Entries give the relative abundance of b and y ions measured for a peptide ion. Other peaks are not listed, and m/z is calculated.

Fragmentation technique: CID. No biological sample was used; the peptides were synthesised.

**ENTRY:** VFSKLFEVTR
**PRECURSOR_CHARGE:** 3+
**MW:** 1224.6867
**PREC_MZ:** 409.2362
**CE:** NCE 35
|m/z|intensidad|asignación|
|:-:|:-:|:-:|
|175.119|0.01|y1|
|188.121|0.01|y3++|
|247.144|0.09|b2|
|252.642|0.01|y4++|
|276.167|0.02|y2|
|288.181|0.01|b5++|
|326.177|0.01|y5++|
|334.176|0.01|b3|
|361.715|0.01|b6++|
|375.235|0.04|y3|
|382.719|0.01|y6++|
|426.237|0.01|b7++|
|446.766|0.01|y7++|
|462.271|0.01|b4|
|475.771|0.01|b8++|
|490.282|1.00|y8++|
|504.278|0.02|y4|
|563.816|0.29|y9++|
|575.355|0.01|b5|
|651.346|0.01|y5|
|722.424|0.01|b6|
|764.430|0.02|y6|
|851.466|0.01|b7|
|892.525|0.01|y7|
|979.557|0.01|y8|

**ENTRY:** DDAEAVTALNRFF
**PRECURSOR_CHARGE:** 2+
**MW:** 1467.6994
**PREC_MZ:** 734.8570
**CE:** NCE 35
|m/z|intensidad|asignación|
|:-:|:-:|:-:|
|231.061|0.02|b2|
|302.098|0.03|b3|
|313.155|0.36|y2|
|384.214|0.02|y6++|
|431.141|0.05|b4|
|469.256|0.17|y3|
|484.272|0.04|y8++|
|502.178|0.15|b5|
|578.783|0.93|b11++|
|583.299|0.54|y4|
|584.311|0.15|y10++|
|601.246|0.42|b6|
|619.830|0.04|y11++|
|652.318|0.65|b12++|
|677.344|0.07|y12++|
|696.383|0.50|y5|
|702.294|0.27|b7|
|767.420|0.30|y6|
|773.331|0.21|b8|
|868.468|0.68|y7|
|886.415|0.34|b9|
|967.536|0.17|y8|
|1000.458|0.10|b10|
|1038.573|0.12|y9|
|1156.559|1.00|b11|
|1167.616|0.02|y10|
|1238.653|0.01|y11|
|1303.628|0.05|b12|
|1353.680|0.01|y12|

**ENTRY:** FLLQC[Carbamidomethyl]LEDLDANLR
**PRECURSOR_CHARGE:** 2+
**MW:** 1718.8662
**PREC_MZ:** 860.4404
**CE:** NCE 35
|m/z|intensidad|asignación|
|:-:|:-:|:-:|
|261.160|0.09|b2|
|288.203|0.08|y2|
|374.244|0.08|b3|
|402.246|0.24|y3|
|473.235|0.45|y8++|
|473.283|0.45|y4|
|502.302|0.11|b4|
|529.777|0.01|y9++|
|588.310|0.84|y5|
|609.793|0.04|y10++|
|662.333|0.12|b5|
|673.822|0.28|y11++|
|701.394|0.41|y6|
|730.364|0.41|y12++|
|775.417|0.20|b6|
|786.906|0.04|y13++|
|816.421|0.77|y7|
|904.460|0.17|b7|
|945.464|0.98|y8|
|1019.487|0.21|b8|
|1058.548|0.63|y9|
|1132.571|0.26|b9|
|1218.578|1.00|y10|
|1247.598|0.22|b10|
|1318.635|0.11|b11|
|1346.637|0.29|y11|
|1432.678|0.08|b12|
|1459.721|0.12|y12|
|1545.762|0.07|b13|
|1572.805|0.01|y13|

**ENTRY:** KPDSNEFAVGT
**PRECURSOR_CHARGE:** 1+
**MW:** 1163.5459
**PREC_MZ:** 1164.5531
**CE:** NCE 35
|m/z|intensidad|asignación|
|:-:|:-:|:-:|
|341.182|0.01|b3|
|347.193|0.01|y4|
|428.214|0.01|b4|
|494.261|0.01|y5|
|542.257|0.02|b5|
|623.304|0.01|y6|
|671.299|0.09|b6|
|737.346|0.01|y7|
|818.368|0.19|b7|
|824.378|0.03|y8|
|889.405|0.30|b8|
|939.405|0.03|y9|
|988.473|1.00|b9|
|1036.458|0.04|y10|
|1045.495|0.23|b10|

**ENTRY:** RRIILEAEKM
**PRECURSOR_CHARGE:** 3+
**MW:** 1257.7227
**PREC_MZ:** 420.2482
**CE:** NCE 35
|m/z|intensidad|asignación|
|:-:|:-:|:-:|
|150.058|0.16|y1|
|157.108|0.01|b2++|
|204.102|0.01|y3++|
|213.650|0.01|b3++|
|239.620|0.01|y4++|
|270.192|0.01|b4++|
|278.153|0.08|y2|
|304.141|0.01|y5++|
|313.210|0.05|b2|
|326.734|0.02|b5++|
|391.256|0.32|b6++|
|407.196|0.03|y3|
|426.774|0.15|b7++|
|478.233|0.03|y4|
|491.296|0.93|b8++|
|539.378|0.03|b4|
|551.818|0.02|y9++|
|555.343|1.00|b9++|
|607.276|0.01|y5|
|652.462|0.01|b5|
|720.360|0.01|y6|
|781.504|0.01|b6|
|833.444|0.01|y7|
|852.541|0.01|b7|
|946.528|0.01|y8|
|981.584|0.01|b8|

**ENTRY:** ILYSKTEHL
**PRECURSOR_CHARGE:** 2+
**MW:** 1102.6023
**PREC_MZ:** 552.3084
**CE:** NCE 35
|m/z|intensidad|asignación|
|:-:|:-:|:-:|
|227.175|0.25|b2|
|250.129|0.01|y4++|
|269.161|0.06|y2|
|314.177|0.01|y5++|
|357.693|0.01|y6++|
|390.239|0.04|b3|
|398.203|0.02|y3|
|418.232|0.01|b7++|
|439.224|0.87|y7++|
|477.271|0.07|b4|
|486.761|0.48|b8++|
|495.766|0.83|y8++|
|499.251|0.14|y4|
|605.366|0.03|b5|
|627.346|0.09|y5|
|706.413|0.02|b6|
|714.378|0.31|y6|
|835.456|0.05|b7|
|877.441|1.00|y7|
|972.515|0.02|b8|
|990.525|0.05|y8|